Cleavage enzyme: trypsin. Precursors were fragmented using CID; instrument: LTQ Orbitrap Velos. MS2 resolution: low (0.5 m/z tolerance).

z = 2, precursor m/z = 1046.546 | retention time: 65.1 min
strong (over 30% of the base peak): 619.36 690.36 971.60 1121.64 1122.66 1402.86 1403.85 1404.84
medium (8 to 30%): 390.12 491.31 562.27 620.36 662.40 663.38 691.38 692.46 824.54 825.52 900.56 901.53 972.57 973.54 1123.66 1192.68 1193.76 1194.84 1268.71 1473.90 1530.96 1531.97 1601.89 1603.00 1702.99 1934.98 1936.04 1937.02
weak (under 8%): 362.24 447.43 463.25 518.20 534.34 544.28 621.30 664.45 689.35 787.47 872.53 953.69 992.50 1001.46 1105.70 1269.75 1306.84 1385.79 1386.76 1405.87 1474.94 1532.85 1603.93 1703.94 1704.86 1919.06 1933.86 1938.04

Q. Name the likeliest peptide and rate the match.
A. (tmt)-C(cam)TAGAPLAPAEGFNAFLR (99%)

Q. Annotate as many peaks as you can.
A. 620.36 [y5] | 824.54 [y7] | 1121.64 [y10] | 1192.68 [y11] | 1402.86 [y13] | 1473.90 [y14] | 1530.96 [y15] | 1601.89 [y16] | 1702.99 [y17] | 390.12 [b1] | 491.31 [b2] | 562.27 [b3] | 619.36 [b4] | 690.36 [b5] | 787.47 [b6] | 900.56 [b7] | 971.60 [b8] | 1268.71 [b11] | 1385.79 [y13-NH3] | 544.28 [b3-H2O] | 362.24 [a1] | 463.25 [a2] | 534.34 [a3] | 662.40 [a5] | 872.53 [a7] | 621.30 [y5 iso1] | 691.38 [b5 iso1] | 825.52 [y7 iso1] | 901.53 [b7 iso1] | 972.57 [b8 iso1] | 1122.66 [y10 iso1] | 1193.76 [y11 iso1] | 1269.75 [b11 iso1] | 1386.76 [y13-NH3 iso1] | 1403.85 [y13 iso1] | 1474.94 [y14 iso1] | 1531.97 [y15 iso1] | 1603.00 [y16 iso1] | 1703.94 [y17 iso1]

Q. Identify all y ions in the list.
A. y5, y7, y10, y11, y13, y14, y15, y16 and y17.

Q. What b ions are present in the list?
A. b1, b2, b3, b4, b5, b6, b7, b8 and b11.